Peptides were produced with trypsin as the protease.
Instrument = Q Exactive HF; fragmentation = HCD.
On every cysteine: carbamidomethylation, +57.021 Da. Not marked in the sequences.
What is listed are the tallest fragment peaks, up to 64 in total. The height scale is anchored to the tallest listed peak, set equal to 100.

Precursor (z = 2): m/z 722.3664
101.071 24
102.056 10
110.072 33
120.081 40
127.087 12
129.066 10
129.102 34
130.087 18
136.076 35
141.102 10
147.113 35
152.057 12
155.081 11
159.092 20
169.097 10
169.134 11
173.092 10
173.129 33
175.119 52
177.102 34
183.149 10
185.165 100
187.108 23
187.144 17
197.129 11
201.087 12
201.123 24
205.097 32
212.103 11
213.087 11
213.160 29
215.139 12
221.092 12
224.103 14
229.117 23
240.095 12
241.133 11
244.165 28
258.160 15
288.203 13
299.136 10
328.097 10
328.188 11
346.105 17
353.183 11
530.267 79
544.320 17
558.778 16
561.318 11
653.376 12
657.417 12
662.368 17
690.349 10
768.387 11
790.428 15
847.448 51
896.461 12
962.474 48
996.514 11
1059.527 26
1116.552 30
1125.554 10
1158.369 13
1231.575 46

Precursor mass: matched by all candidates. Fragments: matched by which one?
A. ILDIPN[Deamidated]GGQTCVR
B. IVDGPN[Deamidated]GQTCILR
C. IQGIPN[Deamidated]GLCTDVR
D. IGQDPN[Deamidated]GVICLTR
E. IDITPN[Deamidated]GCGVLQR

B; IVDGPN[Deamidated]GQTCILR.

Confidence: very high
Assigned peaks:
y1 +R: 175.119
y2 +L: 288.203
y4 +CI: 561.318
y5 +T: 662.368
y6 +Q: 790.428
y7 +G: 847.448
y8 +N[Deamidated]: 962.474
y9 +P: 1059.527
y9++: 530.267
y10 +G: 1116.552
y10++: 558.778
y11 +D: 1231.575
b2 +IV: 213.160
b3 +D: 328.188
a2: 185.165
imm Q: 101.071